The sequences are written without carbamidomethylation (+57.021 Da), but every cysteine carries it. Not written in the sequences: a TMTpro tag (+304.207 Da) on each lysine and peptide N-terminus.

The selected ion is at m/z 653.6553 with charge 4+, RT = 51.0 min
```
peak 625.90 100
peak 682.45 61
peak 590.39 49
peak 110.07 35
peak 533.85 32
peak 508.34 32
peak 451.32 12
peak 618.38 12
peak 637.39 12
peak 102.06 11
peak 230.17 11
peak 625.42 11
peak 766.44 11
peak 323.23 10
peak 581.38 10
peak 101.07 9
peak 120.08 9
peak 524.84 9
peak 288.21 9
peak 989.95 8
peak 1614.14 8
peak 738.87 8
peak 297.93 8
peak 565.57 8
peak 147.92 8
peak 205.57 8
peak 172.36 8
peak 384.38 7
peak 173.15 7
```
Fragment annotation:
  451.32 y1
  508.34 y2
  637.39 y3
  766.44 y4
  533.85 b4++
  590.39 b5++
  625.90 b6++
  682.45 b7++
  524.84 b4-H2O++
  581.38 b5-H2O++
  101.07 Q immonium
  102.06 E immonium
Match: DKITIAILQLQEEGK, firm
Modified residues: only the fixed ones; Elemental formula: C99[13C]21H206N22[15N]6O34; Calculated mass: 2610.5778 Da; Error: +5.5 ppm; Explained intensity: 66%; Cleavages seen: 8 of 14; Precursor neutral mass: 2610.592 Da; Order taken from the database: D1-T4, L8-Q11

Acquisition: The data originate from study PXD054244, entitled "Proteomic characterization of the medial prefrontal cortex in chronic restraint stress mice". Taxon: Mus musculus. The sample: material: medial prefrontal cortex. The protease used was trypsin. For these measurements the instrument was Orbitrap Fusion Lumos.